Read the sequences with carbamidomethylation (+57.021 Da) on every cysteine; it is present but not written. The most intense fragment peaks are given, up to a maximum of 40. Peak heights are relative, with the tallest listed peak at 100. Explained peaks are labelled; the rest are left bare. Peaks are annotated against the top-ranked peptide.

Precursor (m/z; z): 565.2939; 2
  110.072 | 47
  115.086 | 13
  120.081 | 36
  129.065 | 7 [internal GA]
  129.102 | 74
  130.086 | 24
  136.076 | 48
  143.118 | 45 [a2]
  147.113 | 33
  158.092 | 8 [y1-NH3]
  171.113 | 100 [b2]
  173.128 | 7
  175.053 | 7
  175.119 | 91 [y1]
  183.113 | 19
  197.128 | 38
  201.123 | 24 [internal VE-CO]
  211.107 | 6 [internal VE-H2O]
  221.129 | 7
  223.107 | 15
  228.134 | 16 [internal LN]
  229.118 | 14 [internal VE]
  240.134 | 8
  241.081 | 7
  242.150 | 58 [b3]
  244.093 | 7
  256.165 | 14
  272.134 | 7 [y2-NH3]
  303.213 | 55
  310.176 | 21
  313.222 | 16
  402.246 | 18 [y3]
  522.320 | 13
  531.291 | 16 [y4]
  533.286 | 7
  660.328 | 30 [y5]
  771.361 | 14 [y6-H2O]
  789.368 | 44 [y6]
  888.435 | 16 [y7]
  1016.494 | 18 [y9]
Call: IGAVEEELNR (99%)
Molecular formula: C47H80N14O18
Share of listed intensity explained: 51%
Cleavages seen: 8 of 9
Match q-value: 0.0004
Source protein: Kinesin-like protein KIF11 (KIF11, P52732)
Location: 426-435

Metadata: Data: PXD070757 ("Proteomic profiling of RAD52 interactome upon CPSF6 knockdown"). The sample is from Homo sapiens. The study maps proteins that co-purify with FLAG-tagged RAD52 in HEK293T cells and asks how the interactome changes when CPSF6 is depleted by shRNA. RAD52-FLAG pulldowns from CPSF6-knockdown and control-shRNA cells are compared, with an empty-vector FLAG pulldown as background control. Conditions of this sample: strain: HEK293T; material: cells; treatment: RAD52-FLAG bait; extract: anti-FLAG immunoprecipitation. The peptides come from proteins digested with trypsin. MS/MS on Q Exactive, fragmentation by HCD.